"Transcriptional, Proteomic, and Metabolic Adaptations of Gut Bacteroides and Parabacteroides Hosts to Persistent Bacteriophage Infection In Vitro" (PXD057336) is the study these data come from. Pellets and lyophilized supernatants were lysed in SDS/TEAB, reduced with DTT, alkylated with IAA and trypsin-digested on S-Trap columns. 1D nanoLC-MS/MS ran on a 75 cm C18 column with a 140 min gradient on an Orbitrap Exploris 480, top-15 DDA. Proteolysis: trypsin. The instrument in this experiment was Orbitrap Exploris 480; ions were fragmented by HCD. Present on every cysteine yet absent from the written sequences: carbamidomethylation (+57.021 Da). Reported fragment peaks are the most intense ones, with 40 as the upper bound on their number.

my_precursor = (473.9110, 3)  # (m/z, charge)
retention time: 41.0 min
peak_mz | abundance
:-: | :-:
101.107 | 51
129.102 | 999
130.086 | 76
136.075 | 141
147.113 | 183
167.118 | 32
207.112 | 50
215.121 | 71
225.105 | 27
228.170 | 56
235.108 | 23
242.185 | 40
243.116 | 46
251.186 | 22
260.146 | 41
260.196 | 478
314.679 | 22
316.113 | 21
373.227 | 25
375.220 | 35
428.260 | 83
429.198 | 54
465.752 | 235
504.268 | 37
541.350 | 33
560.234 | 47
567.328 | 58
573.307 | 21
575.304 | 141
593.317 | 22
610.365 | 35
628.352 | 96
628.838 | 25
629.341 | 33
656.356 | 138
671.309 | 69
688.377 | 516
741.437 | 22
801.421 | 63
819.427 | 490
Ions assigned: 136.075 imm. Y; 628.352 y5; 101.107 imm. K; 207.112 a2; 629.341 y11^2 isotope; 628.838 y11^2; 235.108 b2; 741.437 y6; 314.679 y5^2; 593.317 y10^2
Possible sequences:
- YAEESVLPNKNR	good, 90%
Mods: none | Elemental formula: C61H98N18O21 | Error: -3.0 ppm | Explained intensity: 10% | Bonds covered: 4 of 11 | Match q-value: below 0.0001 | Precursor neutral mass: 1418.711 Da | Residues whose order the peaks leave open: E3-V6, P8-R12